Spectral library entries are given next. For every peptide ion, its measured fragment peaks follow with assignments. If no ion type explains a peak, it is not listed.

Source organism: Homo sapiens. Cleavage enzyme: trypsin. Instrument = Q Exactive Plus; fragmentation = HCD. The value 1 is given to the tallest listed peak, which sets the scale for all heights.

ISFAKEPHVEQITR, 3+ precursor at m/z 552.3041
102.055 (0.193) "imm E"
110.072 (0.577) "imm H"
120.081 (0.670) "imm F"
158.092 (0.102) "y1-NH3"
173.129 (0.279) "a2"
175.119 (0.483) "y1"
200.140 (0.226) "int AK"
201.124 (0.241) "b2"
209.140 (0.173) "int HV-CO"
215.139 (0.089) "int IT"
235.118 (0.210) "int PH"
237.135 (0.251) "int HV"
329.182 (0.087) "int AKE"
330.182 (0.103) "b3-H2O"
357.178 (0.165) "int VEQ"
389.251 (0.271) "y3"
441.744 (0.370) "y7++"
476.251 (0.172) "int FAKE"
490.271 (0.561) "y8++"
514.608 (0.089) "y13+++"
517.312 (0.178) "y4"
545.786 (0.171) "y9-H2O++"
618.839 (0.168) "y10++"
646.353 (0.509) "y5"
654.357 (0.244) "y11++"
676.370 (0.087) "b6"
727.891 (0.094) "y12++"
745.422 (0.497) "y6"
771.406 (0.164) "y13++"
882.482 (0.122) "y7"
979.533 (1.000) "y8"
1108.579 (0.193) "y9"
Posterior probability: 99%